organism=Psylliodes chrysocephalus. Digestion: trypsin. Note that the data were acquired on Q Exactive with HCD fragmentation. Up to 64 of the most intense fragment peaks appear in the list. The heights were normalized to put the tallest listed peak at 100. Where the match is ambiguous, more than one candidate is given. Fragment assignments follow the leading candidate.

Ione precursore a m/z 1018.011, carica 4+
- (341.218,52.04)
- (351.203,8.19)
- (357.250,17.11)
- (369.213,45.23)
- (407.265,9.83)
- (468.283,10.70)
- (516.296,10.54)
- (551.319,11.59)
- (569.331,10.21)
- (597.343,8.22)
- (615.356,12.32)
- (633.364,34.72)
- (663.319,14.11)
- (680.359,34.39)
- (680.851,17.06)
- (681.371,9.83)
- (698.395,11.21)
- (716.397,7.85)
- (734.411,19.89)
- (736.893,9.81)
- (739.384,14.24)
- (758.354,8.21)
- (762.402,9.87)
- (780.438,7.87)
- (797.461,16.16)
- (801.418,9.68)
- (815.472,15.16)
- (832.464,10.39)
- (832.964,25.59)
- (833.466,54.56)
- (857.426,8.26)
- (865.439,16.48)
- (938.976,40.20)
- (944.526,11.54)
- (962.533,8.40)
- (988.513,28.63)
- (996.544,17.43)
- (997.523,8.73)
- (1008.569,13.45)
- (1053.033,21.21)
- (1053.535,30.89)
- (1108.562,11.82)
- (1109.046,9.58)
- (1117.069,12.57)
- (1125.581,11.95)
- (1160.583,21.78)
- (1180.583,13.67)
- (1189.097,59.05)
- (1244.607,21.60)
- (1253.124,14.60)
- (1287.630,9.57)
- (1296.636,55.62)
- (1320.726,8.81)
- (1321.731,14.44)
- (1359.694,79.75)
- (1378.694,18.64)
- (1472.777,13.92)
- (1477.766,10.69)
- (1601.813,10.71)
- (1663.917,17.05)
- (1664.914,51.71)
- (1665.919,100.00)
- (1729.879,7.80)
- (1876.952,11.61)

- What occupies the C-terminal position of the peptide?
  Lysine, i.e. K.

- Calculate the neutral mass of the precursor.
  4068.015 Da, which is the difference m/z − 1.00728 multiplied by 4.

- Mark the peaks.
  1359.694: y11+ | 1189.097: y20++ | 1296.636: y22++ | 833.466: y7+ | 369.213: int(GPLT) | 938.976: y15++ | 633.364: y5+ | 680.359: y11++ | 1053.535: y17++ isotope | 988.513: y16++ | 1160.583: y19++ | 1053.033: y17++ | 734.411: y6+ | 1378.694: b14+ | 996.544: y8+ | 865.439: y14++ | 797.461: b8-H2O+ | 815.472: b8+ | 1253.124: y21++ | 1472.777: y12+ | 1180.583: y20-NH3++ | 1117.069: y18++ | 615.356: y5-H2O+ | 1125.581: y9+ | 1108.562: y9-NH3+ | 1876.952: y15+ | 551.319: b6-H2O+ | 944.526: b9-H2O+ | 698.395: b7-H2O+ | 1601.813: y13+ | 468.283: b5+ | 1477.766: b15+ | 569.331: b6+ | 407.265: y3+ | 736.893: y12++ | 801.418: y13++ | 1287.630: y22-H2O++ | 962.533: b9+ | 716.397: b7+ | 1729.879: y14+

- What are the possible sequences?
  SIGPLTFVFTGSGNVSQGSQEVFQELPHEYVTPEFLK (0.99)

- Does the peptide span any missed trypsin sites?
  No site was missed.

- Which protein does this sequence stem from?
  Saccharopine dehydrogenase (NAD(+), L-glutamate-forming) (PSYICH_LOCUS3870, A0A9P0CQT4), residues 214 to 250.

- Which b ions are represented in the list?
  b5, b6, b7, b8, b9, b14 and b15.

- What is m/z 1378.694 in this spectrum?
  The ion b14+ accounts for m/z 1378.694: the first 14 residues (SIGPLTFVFTGSGN), charge 1+.